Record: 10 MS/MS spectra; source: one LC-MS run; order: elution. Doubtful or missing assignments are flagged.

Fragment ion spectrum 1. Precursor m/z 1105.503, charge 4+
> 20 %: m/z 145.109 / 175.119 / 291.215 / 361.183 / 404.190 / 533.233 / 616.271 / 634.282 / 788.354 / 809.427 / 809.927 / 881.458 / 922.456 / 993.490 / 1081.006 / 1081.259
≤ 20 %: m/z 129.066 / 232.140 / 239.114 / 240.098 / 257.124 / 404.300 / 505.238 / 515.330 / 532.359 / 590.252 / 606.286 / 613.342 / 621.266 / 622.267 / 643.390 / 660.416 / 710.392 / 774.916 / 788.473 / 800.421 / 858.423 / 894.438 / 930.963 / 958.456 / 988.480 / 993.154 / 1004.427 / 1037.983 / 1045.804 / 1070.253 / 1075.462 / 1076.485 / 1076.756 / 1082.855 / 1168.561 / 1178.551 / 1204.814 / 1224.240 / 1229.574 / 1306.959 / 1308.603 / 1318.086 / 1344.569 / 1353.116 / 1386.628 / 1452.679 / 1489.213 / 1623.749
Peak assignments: 175.119 y1 +R, 361.183 y3 +GE, 710.392 y11^2, 774.916 y12^2 +E, 858.423 y13^2 +S[Phospho], 1623.749 y26^2, 232.140 b1 +[iTRAQ4plex]-S, 404.190 b3 +GD, 533.233 b4 +E, 634.282 b5 +T, 788.354 b7 +PG, 1004.427 b9 +SE, 1075.462 b10 +A, 1344.569 b13 +PGD, 958.456 b17^2, 809.427 y13-H3PO4^2, 930.963 y15-H3PO4^2, 988.480 y16-H3PO4^2, 616.271 b5-H2O, 505.238 a4, 606.286 a5, 129.066 int(AG), 613.342 int(PGDK[iTRAQ4plex]A), 145.109 intact tag, 809.927 y13-H3PO4^2 isotope
Peptide: [iTRAQ4plex]-SGDETPGSEAPGDK[iTRAQ4plex]AVEEQGDDQDS[Phospho]EK[iTRAQ4plex]SK[iTRAQ4plex]PAGSDGER as its M+1 isotope - 75% or [iTRAQ4plex]-SGDETPGSEAPGDK[iTRAQ4plex]AVEEQ[Deamidated]GDDQDS[Phospho]EK[iTRAQ4plex]SK[iTRAQ4plex]PAGSDGER - 10%
The extra dalton could be deamidation or an isotope peak.
Source protein: Heterogeneous nuclear ribonucleoprotein U-like protein 2 (Hnrnpul2, Q00PI9)

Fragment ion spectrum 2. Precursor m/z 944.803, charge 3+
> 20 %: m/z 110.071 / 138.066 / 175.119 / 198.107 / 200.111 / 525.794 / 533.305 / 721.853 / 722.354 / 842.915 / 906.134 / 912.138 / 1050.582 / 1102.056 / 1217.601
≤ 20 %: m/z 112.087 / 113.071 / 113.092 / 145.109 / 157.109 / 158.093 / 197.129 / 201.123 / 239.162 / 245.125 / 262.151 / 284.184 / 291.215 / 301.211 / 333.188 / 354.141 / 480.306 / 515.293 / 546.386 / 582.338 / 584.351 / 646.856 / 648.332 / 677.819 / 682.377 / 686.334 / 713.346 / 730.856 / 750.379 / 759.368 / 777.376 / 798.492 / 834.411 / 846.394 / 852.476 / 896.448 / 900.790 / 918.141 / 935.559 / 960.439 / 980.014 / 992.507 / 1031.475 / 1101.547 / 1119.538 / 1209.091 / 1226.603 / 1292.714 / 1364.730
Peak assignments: 175.119 y1 +R, 262.151 y2 +S, 333.188 y3 +A, 533.305 y5 +SL, 648.332 y6 +D, 777.376 y7 +Q[Deamidated], 301.211 b1 +[iTRAQ4plex]-R, 798.492 b6, 935.559 b7 +H, 1050.582 b8 +D, 525.794 b8^2, 582.338 b9^2 +L, 1292.714 b10 +E, 646.856 b10^2, 682.377 b11^2 +A, 852.476 b14^2 +PSR, 157.109 y1-H2O, 158.093 y1-NH3, 245.125 y2-NH3, 515.293 y5-H2O, 759.368 y7-H2O, 846.394 y8-H3PO4, 960.439 y9-H3PO4, 1031.475 y10-H3PO4, 686.334 y13-H3PO4^2, 721.853 y14-H3PO4^2, 842.915 y16-H3PO4^2, 1119.538 y21-H3PO4^2, 1217.601 y23-H3PO4^2, 480.306 b3-NH3, 1101.547 b19-H3PO4^2, 912.138 parent-H3PO4^3, 197.129 int(PV), 201.123 int(VT), 354.141 int(THD), 110.071 H immonium, 112.087 R-NH3 immonium, 145.109 intact tag, 722.354 y14-H3PO4^2 isotope, 1102.056 b19-H3PO4^2 isotope
Peptide: [iTRAQ4plex]-RPVVTTHDLEAPSRANS[Phospho]Q[Deamidated]DSLASR - 85% or [iTRAQ4plex]-RPVVTTHDLEAPSRAN[Deamidated]S[Phospho]QDSLASR - 5%
Source protein: Microtubule-associated protein 1S (Map1s, Q8C052)
Residues whose order the peaks leave open: P2-T6, P12-R14, A15-S17, S20-L21

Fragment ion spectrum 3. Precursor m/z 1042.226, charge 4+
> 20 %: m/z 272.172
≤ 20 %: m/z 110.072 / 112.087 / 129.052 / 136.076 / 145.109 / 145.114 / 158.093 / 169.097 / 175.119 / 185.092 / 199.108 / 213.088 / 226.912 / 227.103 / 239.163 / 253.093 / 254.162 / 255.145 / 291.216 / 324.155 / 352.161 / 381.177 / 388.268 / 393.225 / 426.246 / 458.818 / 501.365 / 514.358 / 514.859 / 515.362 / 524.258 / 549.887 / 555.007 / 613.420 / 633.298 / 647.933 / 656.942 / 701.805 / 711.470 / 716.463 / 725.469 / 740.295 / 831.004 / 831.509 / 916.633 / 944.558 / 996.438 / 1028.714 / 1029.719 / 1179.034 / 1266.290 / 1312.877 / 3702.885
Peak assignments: 175.119 y1 +R, 272.172 y2 +P, 524.258 y4 +HD, 996.438 y8, 916.633 b4, 458.818 b4^2, 1029.719 b5 +I, 515.362 b5^2, 613.420 b7^2 +PV, 1312.877 b8 +S, 656.942 b8^2, 725.469 b9^2 +H, 831.509 b11^2 +PD, 944.558 b13^2 +PE, 158.093 y1-NH3, 254.162 y2-H2O, 255.145 y2-NH3, 647.933 b8-H2O^2, 716.463 b9-H2O^2, 185.092 int(PD-CO), 199.108 int(PE-CO), 213.088 int(PD), 227.103 int(PE), 253.093 int(HD), 324.155 int(PEP), 352.161 int(VHD), 633.298 int(PVSHPD), 110.072 H immonium, 112.087 R-NH3 immonium, 136.076 Y immonium, 145.109 intact tag
Peptide: [iTRAQ4plex]-K[iTRAQ4plex]K[iTRAQ4plex]VQIPVSHPDPEPVS[Phospho]DNEDDS[Phospho]YDEEVHDPR as its M+1 isotope - 30% or [iTRAQ4plex]-K[iTRAQ4plex]K[iTRAQ4plex]VQIPVSHPDPEPVS[Phospho]DNEDDSY[Phospho]DEEVHDPR as its M+1 isotope - 30% or [iTRAQ4plex]-K[iTRAQ4plex]K[iTRAQ4plex]VQIPVSHPDPEPVSDNEDDS[Phospho]Y[Phospho]DEEVHDPR as its M+1 isotope - 20%
Positional isomers that this scan does not fully resolve.
Source protein: Tight junction protein 1 (Tjp1, P39447)

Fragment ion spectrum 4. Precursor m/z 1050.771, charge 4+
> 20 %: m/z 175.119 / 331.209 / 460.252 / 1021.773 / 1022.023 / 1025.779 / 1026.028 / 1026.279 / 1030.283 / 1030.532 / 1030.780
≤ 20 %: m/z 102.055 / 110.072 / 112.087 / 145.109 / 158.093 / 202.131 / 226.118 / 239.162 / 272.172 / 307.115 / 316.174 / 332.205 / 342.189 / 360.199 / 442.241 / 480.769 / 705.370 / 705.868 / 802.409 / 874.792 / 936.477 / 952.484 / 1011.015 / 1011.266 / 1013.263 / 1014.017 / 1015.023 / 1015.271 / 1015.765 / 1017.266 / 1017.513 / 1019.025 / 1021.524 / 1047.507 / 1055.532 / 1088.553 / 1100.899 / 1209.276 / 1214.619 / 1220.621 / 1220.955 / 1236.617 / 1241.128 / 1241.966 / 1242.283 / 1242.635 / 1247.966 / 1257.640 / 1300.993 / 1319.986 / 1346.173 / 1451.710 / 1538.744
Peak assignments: 175.119 y1 +R, 331.209 y3 +GV, 460.252 y4 +E, 802.409 y7 +QVD, 1047.507 y10 +SGT, 1451.710 y14, 1538.744 y15 +S, 1346.173 y25^2, 202.131 b1 +[iTRAQ4plex]-G, 360.199 b3 +GT, 158.093 y1-NH3, 442.241 y4-H2O, 342.189 b3-H2O, 1055.532 b11-H3PO4, 705.370 b14-H3PO4^2, 1257.640 b23-H2O^2, 332.205 a3, 1025.779 parent-H3PO4^4, 226.118 int(PAG), 102.055 E immonium, 110.072 H immonium, 112.087 R-NH3 immonium, 145.109 intact tag, 705.868 b14-H3PO4^2 isotope, 1026.028 parent-H3PO4^4 isotope, 1026.279 parent-H3PO4^4 2nd isotope
Peptide: [iTRAQ4plex]-GGTPAGSTRGS[Phospho]PTRPNPPVRNLHQSGFSLSGTQVDEGVR as its M+2 isotope - 40% or [iTRAQ4plex]-GGTPAGS[Phospho]TRGSPTRPNPPVRNLHQSGFSLSGTQVDEGVR as its M+2 isotope - 15% or [iTRAQ4plex]-GGT[Phospho]PAGSTRGSPTRPNPPVRNLHQSGFSLSGTQVDEGVR as its M+2 isotope - 10% or [iTRAQ4plex]-GGTPAGS[Phospho]TRGSPTRPNPPVRN[Deamidated]LHQSGFSLSGTQVDEGVR as its M+1 isotope - 10%

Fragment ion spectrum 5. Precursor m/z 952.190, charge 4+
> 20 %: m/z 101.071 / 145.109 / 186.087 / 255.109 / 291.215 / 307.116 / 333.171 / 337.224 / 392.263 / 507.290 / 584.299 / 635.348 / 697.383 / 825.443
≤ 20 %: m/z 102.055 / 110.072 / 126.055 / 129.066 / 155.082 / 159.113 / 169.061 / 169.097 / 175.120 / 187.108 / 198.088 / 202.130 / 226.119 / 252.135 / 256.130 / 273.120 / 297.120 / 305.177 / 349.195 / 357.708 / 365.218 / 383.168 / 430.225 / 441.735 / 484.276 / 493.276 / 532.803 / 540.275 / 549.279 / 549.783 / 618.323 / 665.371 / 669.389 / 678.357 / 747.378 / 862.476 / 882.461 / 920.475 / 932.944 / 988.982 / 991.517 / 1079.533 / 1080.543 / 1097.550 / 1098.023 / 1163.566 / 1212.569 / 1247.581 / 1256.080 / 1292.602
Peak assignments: 291.215 y1 +K[iTRAQ4plex], 392.263 y2 +T, 507.290 y3 +D, 635.348 y4 +Q, 862.476 y6 +NL, 991.517 y7 +E, 1163.566 y9 +GD, 1292.602 y10 +E, 202.130 b1 +[iTRAQ4plex]-G, 333.171 b2 +M, 430.225 b3 +P, 584.299 b5 +PG, 697.383 b6 +L, 825.443 b7 +Q, 882.461 b8 +G, 1097.550 b10 +QS, 618.323 y4-NH3, 988.982 y15-H3PO4^2, 1212.569 y20-H3PO4^2, 1256.080 y21-H3PO4^2, 305.177 a2, 669.389 a6, 155.082 int(PG), 159.113 int(SV-CO), 169.097 int(SV-H2O), 186.087 int(QG), 187.108 int(SV), 252.135 int(PPG), 255.109 int(GQS-H2O), 273.120 int(GQS), 365.218 int(PPGL), 493.276 int(PPGLQ), 101.071 Q immonium, 102.055 E immonium, 145.109 intact tag
Peptide: [iTRAQ4plex]-GMPPGLQGQSVSSGSSEIK[iTRAQ4plex]S[Phospho]DDEGDENLQDTK[iTRAQ4plex] as its M+1 isotope - 45% or [iTRAQ4plex]-GMPPGLQGQSVSSGSS[Phospho]EIK[iTRAQ4plex]SDDEGDENLQDTK[iTRAQ4plex] as its M+1 isotope - 15% or [iTRAQ4plex]-GMPPGLQGQSVSSGS[Phospho]SEIK[iTRAQ4plex]SDDEGDENLQDTK[iTRAQ4plex] as its M+1 isotope - 15% or [iTRAQ4plex]-GMPPGLQGQSVSS[Phospho]GSSEIK[iTRAQ4plex]SDDEGDENLQDTK[iTRAQ4plex] as its M+1 isotope - 15%
Positional isomers that this scan does not fully resolve.
Source protein: Transcription factor 4 (Tcf4, Q60722)

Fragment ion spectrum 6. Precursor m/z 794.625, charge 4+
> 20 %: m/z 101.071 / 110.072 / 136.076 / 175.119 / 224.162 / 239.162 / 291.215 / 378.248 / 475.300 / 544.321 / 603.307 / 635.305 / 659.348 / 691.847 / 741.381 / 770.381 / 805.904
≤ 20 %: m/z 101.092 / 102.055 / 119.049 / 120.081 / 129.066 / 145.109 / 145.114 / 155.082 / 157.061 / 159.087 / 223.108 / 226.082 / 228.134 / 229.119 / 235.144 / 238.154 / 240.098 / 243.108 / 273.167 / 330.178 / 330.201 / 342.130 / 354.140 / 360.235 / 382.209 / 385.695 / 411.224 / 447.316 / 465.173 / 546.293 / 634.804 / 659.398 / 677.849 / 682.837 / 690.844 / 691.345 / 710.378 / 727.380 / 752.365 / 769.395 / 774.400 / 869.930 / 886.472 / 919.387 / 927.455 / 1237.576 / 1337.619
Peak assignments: 291.215 y1 +K[iTRAQ4plex], 378.248 y2 +S, 475.300 y3 +P, 238.154 y3^2, 411.224 b4^2, 635.305 b8^2, 691.847 b9^2 +L, 741.381 b10^2 +V, 805.904 b11^2 +E, 869.930 b12^2 +Q, 360.235 y2-H2O, 544.321 y4-H3PO4, 659.348 y5-H3PO4, 330.178 y5-H3PO4^2, 886.472 y7-H3PO4, 682.837 b9-H2O^2, 228.134 int(VQ), 229.119 int(DL), 243.108 int(QN), 101.071 Q immonium, 102.055 E immonium, 120.081 F immonium, 136.076 Y immonium, 145.109 intact tag
Peptide: [iTRAQ4plex]-M[Oxidation]QK[iTRAQ4plex]EFGEDLVEQNSSYVQDS[Phospho]PSK[iTRAQ4plex] as its M+2 isotope - 98%
Source protein: mRNA cap guanine-N(7) methyltransferase (Rnmt, Q9D0L8)
Residues whose order the peaks leave open: M1-E4, F5-D8, N13-S20

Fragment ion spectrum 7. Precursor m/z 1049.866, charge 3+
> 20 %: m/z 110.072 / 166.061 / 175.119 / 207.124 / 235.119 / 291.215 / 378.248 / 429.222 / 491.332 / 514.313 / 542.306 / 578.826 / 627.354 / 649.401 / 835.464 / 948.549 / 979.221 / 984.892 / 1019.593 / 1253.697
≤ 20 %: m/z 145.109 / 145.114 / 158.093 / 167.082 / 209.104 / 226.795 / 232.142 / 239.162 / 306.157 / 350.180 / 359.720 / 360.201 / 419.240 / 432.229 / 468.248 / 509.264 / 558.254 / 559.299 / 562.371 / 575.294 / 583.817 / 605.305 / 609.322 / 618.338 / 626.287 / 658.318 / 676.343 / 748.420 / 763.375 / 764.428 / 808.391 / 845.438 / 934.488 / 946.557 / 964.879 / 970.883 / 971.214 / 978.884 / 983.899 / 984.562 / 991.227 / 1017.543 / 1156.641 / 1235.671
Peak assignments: 291.215 y1 +K[iTRAQ4plex], 378.248 y2 +S, 491.332 y3 +L, 562.371 y4 +A, 649.401 y5 +S, 764.428 y6 +D, 835.464 y7 +A, 948.549 y8 +L, 1019.593 y9 +A, 1156.641 y10 +H, 578.826 y10^2, 1253.697 y11 +P, 627.354 y11^2, 232.142 b1 +[iTRAQ4plex]-S, 360.201 b2 +Q, 429.222 b3-H3PO4, 542.306 b4-H3PO4, 432.229 b7-H3PO4^2, 934.488 b8-H3PO4, 558.254 b9-H2O^2, 658.318 b11-H2O^2, 207.124 int(PH-CO), 209.104 int(HA), 235.119 int(PH), 306.157 int(PHA), 419.240 int(PHAL), 605.305 int(PHALAD), 110.072 H immonium, 145.109 intact tag
Peptide: [iTRAQ4plex]-SQS[Phospho]LPHSATVTLSGTSDPHALADSALSK[iTRAQ4plex] as its M+1 isotope - 98%
Source protein: TBC1 domain family member 22A (Tbc1d22a, Q8R5A6)
Residues whose order the peaks leave open: S3-D17

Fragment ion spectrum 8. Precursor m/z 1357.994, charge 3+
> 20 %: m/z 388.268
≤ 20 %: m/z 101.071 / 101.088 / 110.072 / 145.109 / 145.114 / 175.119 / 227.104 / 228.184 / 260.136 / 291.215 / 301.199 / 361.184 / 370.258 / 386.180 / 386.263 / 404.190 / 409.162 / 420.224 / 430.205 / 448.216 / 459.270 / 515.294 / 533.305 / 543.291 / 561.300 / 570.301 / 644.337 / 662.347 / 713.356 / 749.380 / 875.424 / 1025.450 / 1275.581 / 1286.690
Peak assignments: 291.215 y1 +K[iTRAQ4plex], 388.268 y2 +P, 260.136 b1 +[iTRAQ4plex]-D, 361.184 b2 +T, 448.216 b3 +S, 561.300 b4 +L, 662.347 b5 +T, 749.380 b6 +S, 370.258 y2-H2O, 430.205 b3-H2O, 543.291 b4-H2O, 644.337 b5-H2O, 875.424 b8-H3PO4, 1275.581 b12-H3PO4, 420.224 a3, 533.305 a4, 101.071 Q immonium, 145.109 intact tag
Peptide: [iTRAQ4plex]-DTSLTSGS[Phospho]PTSDLGQTWNNSK[iTRAQ4plex]LPGEDQNGLVDPK[iTRAQ4plex] as its M+1 isotope - 45% or [iTRAQ4plex]-DTSLTSGS[Phospho]PTSDLGQTWNNSK[iTRAQ4plex]LPGEDQN[Deamidated]GLVDPK[iTRAQ4plex] - 20%
The extra dalton could be deamidation or an isotope peak.

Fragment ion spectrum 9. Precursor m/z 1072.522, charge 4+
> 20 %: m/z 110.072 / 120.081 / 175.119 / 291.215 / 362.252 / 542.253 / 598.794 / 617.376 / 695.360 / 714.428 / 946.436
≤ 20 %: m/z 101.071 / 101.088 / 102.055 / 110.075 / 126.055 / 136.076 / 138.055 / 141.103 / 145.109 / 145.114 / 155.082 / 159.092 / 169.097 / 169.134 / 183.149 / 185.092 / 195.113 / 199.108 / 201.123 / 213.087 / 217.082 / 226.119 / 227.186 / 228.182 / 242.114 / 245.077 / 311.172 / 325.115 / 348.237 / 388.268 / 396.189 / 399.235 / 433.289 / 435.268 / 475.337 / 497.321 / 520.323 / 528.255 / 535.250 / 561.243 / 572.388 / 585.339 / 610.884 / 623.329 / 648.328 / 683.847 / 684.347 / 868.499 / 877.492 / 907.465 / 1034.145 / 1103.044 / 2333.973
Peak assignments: 291.215 y1 +K[iTRAQ4plex], 362.252 y2 +A, 433.289 y3 +A, 520.323 y4 +S, 617.376 y5 +P, 714.428 y6 +P, 877.492 y7 +Y, 695.360 b13-H3PO4^2, 185.092 int(SP), 195.113 int(PP), 201.123 int(IS), 101.071 Q immonium, 102.055 E immonium, 110.072 H immonium, 136.076 Y immonium, 145.109 intact tag
Peptide: [iTRAQ4plex]-T[Phospho]SSN[Deamidated]ASTISGRLSPIMTEQDDLGDGDVHSLVYPPSAAK[iTRAQ4plex] as its M+1 isotope - 40% or [iTRAQ4plex]-T[Phospho]SSNASTISGRLSPIMTEQDDLGDGDVHSLVYPPSAAK[iTRAQ4plex] as its M+2 isotope - 5%
The extra dalton could be deamidation or an isotope peak.

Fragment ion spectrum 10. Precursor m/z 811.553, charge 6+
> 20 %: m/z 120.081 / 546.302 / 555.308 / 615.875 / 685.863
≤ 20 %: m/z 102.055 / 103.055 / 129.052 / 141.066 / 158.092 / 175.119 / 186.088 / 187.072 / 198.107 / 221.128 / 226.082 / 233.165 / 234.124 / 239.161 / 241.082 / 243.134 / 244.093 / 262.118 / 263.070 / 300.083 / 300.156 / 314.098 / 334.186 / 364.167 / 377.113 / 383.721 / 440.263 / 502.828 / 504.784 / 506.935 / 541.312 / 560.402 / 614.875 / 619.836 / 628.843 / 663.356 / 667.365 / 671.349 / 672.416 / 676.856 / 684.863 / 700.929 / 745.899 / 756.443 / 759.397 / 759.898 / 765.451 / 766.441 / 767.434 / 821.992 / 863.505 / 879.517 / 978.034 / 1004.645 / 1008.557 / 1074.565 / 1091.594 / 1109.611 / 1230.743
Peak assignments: 175.119 y1 +R, 560.402 y3 +K[iTRAQ4plex]L, 1004.645 y6 +GK[iTRAQ4plex]D, 502.828 y6^2, 1230.743 y8 +PE, 615.875 y8^2, 672.416 y9^2 +I, 700.929 y10^2 +G, 765.451 y11^2 +E, 821.992 y12^2 +I, 1074.565 y16^2, 667.365 b5, 334.186 b5^2, 766.441 b6 +V, 383.721 b6^2, 879.517 b7 +L, 440.263 b7^2, 1008.557 b8 +E, 504.784 b8^2, 1109.611 b9 +T, 555.308 b9^2, 628.843 b10^2 +F, 685.863 b11^2 +N, 759.397 b12^2 +F, 158.092 y1-NH3, 756.443 y11-H2O^2, 1091.594 b9-H2O, 546.302 b9-H2O^2, 619.836 b10-H2O^2, 676.856 b11-H2O^2, 186.088 int(NA), 187.072 int(AD), 226.082 int(EN-H2O), 234.124 int(FN-CO), 243.134 int(LE), 244.093 int(EN), 262.118 int(FN), 263.070 int(DM[Oxidation]), 300.156 int(IEG), 377.113 int(NDM[Oxidation]), 671.349 int(PEGK[iTRAQ4plex]D), 102.055 E immonium, 120.081 F immonium, 759.898 b12^2 isotope
Peptide: [iTRAQ4plex]-RPPGDVLETFNFLENADDS[Phospho]DEEENDM[Oxidation]IEGIPEGK[iTRAQ4plex]DK[iTRAQ4plex]LR as its M+2 isotope - 70% or [iTRAQ4plex]-RPPGDVLETFNFLEN[Deamidated]ADDS[Phospho]DEEENDM[Oxidation]IEGIPEGK[iTRAQ4plex]DK[iTRAQ4plex]LR as its M+1 isotope - 10%
The extra dalton could be deamidation or an isotope peak.
Source protein: Striatin-3 (Strn3, Q9ERG2)

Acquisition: Sample organism: Mus musculus. The study asks how type I interferon (IFN-α) changes protein phosphorylation in the brain. Primary mouse microglia and astrocytes were treated with IFN-α for 0, 5, 15 and 30 min, and cerebella of transgenic GIFN39 mice with brain-targeted IFN-α production were compared with wild-type mice. Conditions were multiplexed with isobaric labels, and peptides were split into phospho-enriched and non-phosphorylated populations with HILIC fractionation. Sample details: material: primary astrocytes; extract: singly phosphorylated peptides; fraction: 2. Digestion was done with trypsin. Instrument | Q Exactive.